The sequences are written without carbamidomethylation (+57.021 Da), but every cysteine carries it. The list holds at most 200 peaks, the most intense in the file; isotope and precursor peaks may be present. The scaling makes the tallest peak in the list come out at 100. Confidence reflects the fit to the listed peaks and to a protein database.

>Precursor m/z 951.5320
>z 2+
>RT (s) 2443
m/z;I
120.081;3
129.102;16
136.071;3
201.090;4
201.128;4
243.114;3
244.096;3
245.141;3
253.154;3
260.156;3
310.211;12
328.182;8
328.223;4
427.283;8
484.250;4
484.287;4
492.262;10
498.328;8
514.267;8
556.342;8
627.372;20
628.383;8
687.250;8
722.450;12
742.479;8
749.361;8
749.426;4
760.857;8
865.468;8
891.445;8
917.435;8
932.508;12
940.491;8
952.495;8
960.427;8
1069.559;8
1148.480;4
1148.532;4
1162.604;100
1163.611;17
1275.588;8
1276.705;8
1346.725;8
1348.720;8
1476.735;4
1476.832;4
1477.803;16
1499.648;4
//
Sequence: ITLVEALPQVLNTFSEK
Estimated confidence: good, 90%
Modified residues: none
Molecular formula: C87H144N20O27
Calculated mass: 1901.0510 Da
Neutral mass: 1901.049 Da
Peaks accounted for:
m/z 1162.604: y10
m/z 627.372: b6
m/z 1163.611: y10 isotope
m/z 129.102: y1-H2O
m/z 722.450: b7-H2O
m/z 310.211: b3-H2O
m/z 427.283: b4
m/z 556.342: b5
m/z 1346.725: y12
m/z 328.223: b3
m/z 120.081: imm F

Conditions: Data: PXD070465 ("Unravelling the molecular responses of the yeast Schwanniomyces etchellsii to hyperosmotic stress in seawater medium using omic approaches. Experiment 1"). Schwanniomyces etchellsii was grown in freshwater-based (YPD) or seawater-based (SW-YPD) medium and sampled at different growth stages. Proteomes were compared to find molecular features behind its halotolerance. Experimental condition: organism: Schwanniomyces etchellsii; strain: CECT 11406; material: yeast cells. The proteins had been digested by trypsin. Instrument | TripleTOF 6600+.